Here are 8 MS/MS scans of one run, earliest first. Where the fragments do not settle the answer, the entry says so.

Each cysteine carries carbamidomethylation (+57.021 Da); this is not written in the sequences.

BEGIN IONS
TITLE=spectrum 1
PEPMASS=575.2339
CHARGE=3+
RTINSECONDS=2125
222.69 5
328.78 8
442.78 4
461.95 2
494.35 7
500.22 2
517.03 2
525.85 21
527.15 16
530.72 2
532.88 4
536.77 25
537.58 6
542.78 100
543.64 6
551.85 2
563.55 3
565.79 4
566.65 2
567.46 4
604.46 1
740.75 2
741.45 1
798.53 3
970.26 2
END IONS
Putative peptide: AGDGSEHCSS(+79.97)PDLRR
Confidence: fair, 75%
Competing matches: AGDGSEHCS(+79.97)SPDLRR (speculative, 15%)
Protein match: Janus kinase and microtubule interacting protein 2 (Jakmip2, D3YXK0); Neutral mass: 1722.680 Da
Interpreted peaks (best match): 222.69 = y3++, 328.78 = y5++, 494.35 = y12+++, 517.03 = b6, 525.85 = b10-H2O++, 532.88 = y13+++, 542.78 = parent-H3PO4+++, 551.85 = y14+++, 798.53 = y13++, 970.26 = b10-H3PO4

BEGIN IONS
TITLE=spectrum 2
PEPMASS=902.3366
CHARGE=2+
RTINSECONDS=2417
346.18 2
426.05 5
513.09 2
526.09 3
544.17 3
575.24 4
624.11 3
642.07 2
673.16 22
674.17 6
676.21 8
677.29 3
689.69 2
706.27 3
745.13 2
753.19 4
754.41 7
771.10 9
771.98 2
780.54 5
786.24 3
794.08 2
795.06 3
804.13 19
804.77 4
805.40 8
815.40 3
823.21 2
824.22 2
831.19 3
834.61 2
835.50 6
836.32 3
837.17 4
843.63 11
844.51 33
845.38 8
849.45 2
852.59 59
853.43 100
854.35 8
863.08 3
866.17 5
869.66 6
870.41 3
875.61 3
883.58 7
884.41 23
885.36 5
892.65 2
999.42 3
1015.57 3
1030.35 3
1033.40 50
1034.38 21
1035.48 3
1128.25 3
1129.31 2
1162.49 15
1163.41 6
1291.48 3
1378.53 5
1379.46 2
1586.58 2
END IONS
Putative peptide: S(+79.97)EESEEPMETDQNAK
Confidence: good, 95%
Modified residues: phosphorylation on S1; Molecular formula: C67H107N18O36PS; Protein match: Heat shock 70 kDa protein 4 (Hspa4, Q61316); Neutral mass: 1802.659 Da
Interpreted peaks: 426.05 = b3, 513.09 = b4, 544.17 = b5-H3PO4, 575.24 = y5, 624.11 = b5-H2O, 642.07 = b5, 673.16 = b6-H3PO4, 674.17 = b6-H3PO4 isotope, 676.21 = y6, 677.29 = y6 isotope, 753.19 = b6-H2O, 754.41 = y13++, 771.10 = b6, 771.98 = b6 isotope, 805.40 = y7, 853.43 = parent-H3PO4++, 1030.35 = b9-H3PO4, 1033.40 = y9, 1034.38 = y9 isotope, 1128.25 = b9, 1129.31 = b9 isotope, 1162.49 = y10, 1163.41 = y10 isotope, 1291.48 = y11, 1378.53 = y12, 1379.46 = y12 isotope, 1586.58 = b13

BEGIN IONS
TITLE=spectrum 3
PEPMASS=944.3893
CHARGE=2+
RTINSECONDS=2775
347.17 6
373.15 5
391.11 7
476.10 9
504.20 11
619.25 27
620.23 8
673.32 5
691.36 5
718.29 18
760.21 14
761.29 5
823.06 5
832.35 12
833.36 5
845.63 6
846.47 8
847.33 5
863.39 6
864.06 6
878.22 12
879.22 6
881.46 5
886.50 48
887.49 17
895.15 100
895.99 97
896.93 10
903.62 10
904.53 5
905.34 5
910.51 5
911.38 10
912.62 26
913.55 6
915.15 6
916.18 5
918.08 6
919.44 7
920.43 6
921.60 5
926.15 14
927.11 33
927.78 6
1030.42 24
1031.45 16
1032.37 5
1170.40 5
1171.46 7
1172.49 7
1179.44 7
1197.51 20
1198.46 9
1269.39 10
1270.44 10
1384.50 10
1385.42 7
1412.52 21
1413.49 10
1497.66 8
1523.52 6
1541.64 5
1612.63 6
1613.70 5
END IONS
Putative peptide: M(+15.99)QAESQS(+79.97)PTNVDLEDK
Confidence: firm, 98%
Modified residues: oxidation on M1 and phosphorylation on S7; Molecular formula: C72H119N20O35PS; Protein match: 182 kDa tankyrase-1-binding protein (Tnks1bp1, P58871); Neutral mass: 1886.764 Da
Interpreted peaks: 347.17 = b3, 373.15 = y3-H2O, 391.11 = y3, 476.10 = b4, 504.20 = y4, 619.25 = y5, 620.23 = y5 isotope, 673.32 = b6-H2O, 691.36 = b6, 718.29 = y6, 760.21 = b7-H3PO4, 761.29 = b7-H3PO4 isotope, 832.35 = y7, 833.36 = y7 isotope, 895.15 = parent-H3PO4++, 1030.42 = y9, 1031.45 = y9 isotope, 1170.40 = b10, 1171.46 = b11-H3PO4, 1179.44 = y10-H2O, 1197.51 = y10, 1198.46 = y10 isotope, 1269.39 = b11, 1270.44 = b11 isotope, 1384.50 = b12, 1385.42 = b12 isotope, 1412.52 = y12, 1413.49 = y12 isotope, 1497.66 = b13, 1523.52 = y13-H2O, 1541.64 = y13, 1612.63 = y14, 1613.70 = y14 isotope

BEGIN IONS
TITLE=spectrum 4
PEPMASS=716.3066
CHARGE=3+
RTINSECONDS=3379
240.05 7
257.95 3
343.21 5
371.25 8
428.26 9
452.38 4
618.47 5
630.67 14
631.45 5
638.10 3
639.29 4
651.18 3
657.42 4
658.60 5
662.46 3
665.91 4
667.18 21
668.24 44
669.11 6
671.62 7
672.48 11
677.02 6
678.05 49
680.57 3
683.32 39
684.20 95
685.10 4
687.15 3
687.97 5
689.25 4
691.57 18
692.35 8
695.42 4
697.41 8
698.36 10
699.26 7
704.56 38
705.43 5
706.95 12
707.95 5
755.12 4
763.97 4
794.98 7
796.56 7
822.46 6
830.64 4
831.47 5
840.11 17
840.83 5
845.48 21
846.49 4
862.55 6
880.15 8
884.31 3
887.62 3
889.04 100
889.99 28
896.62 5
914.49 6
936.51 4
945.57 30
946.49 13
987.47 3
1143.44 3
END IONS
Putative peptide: GSLIST(+79.97)DSGNS(+79.97)LPDRNPEK
Confidence: tentative, 50%
Competing matches: GSLISTDS(+79.97)GNS(+79.97)LPDRNPEK (speculative, 25%); GSLIST(+79.97)DS(+79.97)GNSLPDRNPEK (speculative, 10%); GSLIS(+79.97)TDSGNS(+79.97)LPDRNPEK (speculative, 5%)
Protein match: Dedicator of cytokinesis protein 9 (Dock9, Q8BIK4); Neutral mass: 2145.898 Da
Interpreted peaks (best match): 371.25 = b4, 428.26 = y7++, 630.67 = y16+++, 639.29 = b6, 668.24 = y17+++, 683.32 = parent-H3PO4+++, 691.57 = y18-H2O+++, 695.42 = b13++, 796.56 = y14-H3PO4++, 840.11 = y15-H3PO4++, 845.48 = y14++, 887.62 = b17-H3PO4++, 889.04 = y15++, 896.62 = y16-H3PO4++, 914.49 = b10-H3PO4, 945.57 = y16++

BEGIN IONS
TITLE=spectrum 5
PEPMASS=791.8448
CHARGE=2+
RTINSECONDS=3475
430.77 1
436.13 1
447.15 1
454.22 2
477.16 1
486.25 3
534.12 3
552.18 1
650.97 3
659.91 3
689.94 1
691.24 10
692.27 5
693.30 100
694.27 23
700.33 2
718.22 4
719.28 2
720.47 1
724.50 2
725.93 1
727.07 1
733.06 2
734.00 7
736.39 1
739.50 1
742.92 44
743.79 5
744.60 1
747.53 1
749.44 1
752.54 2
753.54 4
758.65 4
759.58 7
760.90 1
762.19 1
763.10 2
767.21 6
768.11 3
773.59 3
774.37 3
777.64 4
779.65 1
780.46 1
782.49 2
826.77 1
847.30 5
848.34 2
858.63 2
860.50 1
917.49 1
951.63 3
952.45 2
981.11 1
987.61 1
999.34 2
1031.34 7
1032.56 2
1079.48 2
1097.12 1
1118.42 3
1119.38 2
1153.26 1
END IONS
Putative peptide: S(+79.97)PSLSPSPPS(+79.97)PIEK
Confidence: tentative, 60%
Competing matches: S(+79.97)PSLSPS(+79.97)PPSPIEK (speculative, 15%); SPS(+79.97)LSPSPPS(+79.97)PIEK (speculative, 10%)
Protein match: Microtubule-associated protein 1B (Map1b, P14873); Neutral mass: 1581.675 Da
Interpreted peaks (best match): 454.22 = b5-H3PO4, 486.25 = y4, 534.12 = b5-H2O, 718.22 = b7-H2O, 719.28 = b7-H2O isotope, 742.92 = parent-H3PO4++, 847.30 = y7, 848.34 = y7 isotope, 1031.34 = y9, 1118.42 = y10, 1119.38 = y10 isotope

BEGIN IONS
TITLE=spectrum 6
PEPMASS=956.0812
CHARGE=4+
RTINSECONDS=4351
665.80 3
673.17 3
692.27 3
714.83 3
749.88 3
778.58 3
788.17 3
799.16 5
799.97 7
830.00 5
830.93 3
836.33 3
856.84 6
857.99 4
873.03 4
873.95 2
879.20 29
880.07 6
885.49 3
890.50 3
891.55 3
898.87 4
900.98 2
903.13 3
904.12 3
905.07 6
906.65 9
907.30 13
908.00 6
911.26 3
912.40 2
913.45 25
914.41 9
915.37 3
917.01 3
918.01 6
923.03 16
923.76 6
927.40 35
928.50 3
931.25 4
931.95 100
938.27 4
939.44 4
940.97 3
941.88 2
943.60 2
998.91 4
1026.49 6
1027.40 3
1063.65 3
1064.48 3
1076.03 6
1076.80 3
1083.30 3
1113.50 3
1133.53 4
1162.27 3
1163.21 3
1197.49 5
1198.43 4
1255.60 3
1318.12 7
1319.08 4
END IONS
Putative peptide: FSEM(+15.99)MDHMGGDEDVDLPEVDGADDDS(+79.97)QDS(+79.97)DDEK
Confidence: speculative, 30%
Competing matches: FSEMM(+15.99)DHMGGDEDVDLPEVDGADDDS(+79.97)QDS(+79.97)DDEK (speculative, 30%); FSEMMDHM(+15.99)GGDEDVDLPEVDGADDDS(+79.97)QDS(+79.97)DDEK (speculative, 25%)
Protein match: Prostaglandin E synthase 3 (Ptges3, Q9R0Q7); Neutral mass: 3820.296 Da
Interpreted peaks (best match): 673.17 = y5, 788.17 = y6, 913.45 = b16++, 931.95 = parent-H3PO4++++, 1083.30 = y8

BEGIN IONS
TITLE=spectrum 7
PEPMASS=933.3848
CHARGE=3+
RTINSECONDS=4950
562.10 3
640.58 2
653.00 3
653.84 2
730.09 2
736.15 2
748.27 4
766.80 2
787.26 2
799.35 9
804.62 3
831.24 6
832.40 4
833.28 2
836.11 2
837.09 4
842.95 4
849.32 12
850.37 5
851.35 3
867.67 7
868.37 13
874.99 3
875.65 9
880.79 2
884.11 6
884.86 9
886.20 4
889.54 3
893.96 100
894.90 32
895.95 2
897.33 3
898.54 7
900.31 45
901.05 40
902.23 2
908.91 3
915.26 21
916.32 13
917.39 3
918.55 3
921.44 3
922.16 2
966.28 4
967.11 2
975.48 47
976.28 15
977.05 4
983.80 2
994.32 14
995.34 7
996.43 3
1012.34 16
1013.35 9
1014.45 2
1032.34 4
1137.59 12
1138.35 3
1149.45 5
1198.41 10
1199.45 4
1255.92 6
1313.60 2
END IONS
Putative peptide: YTPYPNLYPDQS(+79.97)PSEDWTMEER
Confidence: good, 85%
Modified residues: phosphorylation on S12; Molecular formula: C121H169N28O45PS; Neutral mass: 2797.133 Da
Interpreted peaks: 849.32 = b7, 850.37 = b7 isotope, 868.37 = b15-H3PO4++, 884.86 = y14-H2O++, 893.96 = y14++, 900.31 = parent-H3PO4+++, 975.48 = y15++, 994.32 = b8-H2O, 995.34 = b8-H2O isotope, 1012.34 = b8, 1013.35 = b8 isotope, 1137.59 = y18++

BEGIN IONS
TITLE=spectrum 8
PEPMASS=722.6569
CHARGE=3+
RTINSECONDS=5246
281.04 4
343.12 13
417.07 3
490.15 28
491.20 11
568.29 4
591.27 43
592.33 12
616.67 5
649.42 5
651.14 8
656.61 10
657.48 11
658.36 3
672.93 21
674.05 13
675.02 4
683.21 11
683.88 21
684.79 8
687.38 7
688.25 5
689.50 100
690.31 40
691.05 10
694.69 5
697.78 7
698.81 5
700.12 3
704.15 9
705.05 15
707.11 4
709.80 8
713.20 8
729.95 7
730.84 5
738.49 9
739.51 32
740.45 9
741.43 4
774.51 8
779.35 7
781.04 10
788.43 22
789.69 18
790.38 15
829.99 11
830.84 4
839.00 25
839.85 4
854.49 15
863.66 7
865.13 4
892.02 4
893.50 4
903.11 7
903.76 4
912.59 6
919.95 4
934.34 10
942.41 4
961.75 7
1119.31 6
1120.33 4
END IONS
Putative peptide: KGS(+79.97)IS(+79.97)DGSNILDEVTFPAR
Confidence: tentative, 60%
Competing matches: KGSIS(+79.97)DGS(+79.97)NILDEVTFPAR (speculative, 20%); KGS(+79.97)ISDGS(+79.97)NILDEVTFPAR (speculative, 20%)
Protein match: Membrane protein MLC1 (Mlc1, Q8VHK5); Neutral mass: 2164.949 Da
Interpreted peaks (best match): 343.12 = y3, 490.15 = y4, 491.20 = y4 isotope, 591.27 = y5, 592.33 = y5 isotope, 616.67 = b11++, 707.11 = b7-H3PO4, 709.80 = y13++, 739.51 = b14-H3PO4++, 788.43 = b14++, 789.69 = b15-H3PO4++, 829.99 = b15-H2O++, 839.00 = b15++, 934.34 = y8, 1119.31 = b10, 1120.33 = b10 isotope

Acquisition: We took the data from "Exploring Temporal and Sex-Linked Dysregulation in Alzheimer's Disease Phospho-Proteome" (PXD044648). Sample origin: Mus musculus. Sample conditions: material: hippocampus; time: 9 months of age; extract: TiO2-enriched phosphopeptides. The proteins were cleaved with trypsin. Fragmentation was carried out by CID, with LTQ Orbitrap Elite as the instrument. Expect fragment mass errors of up to 0.5 m/z.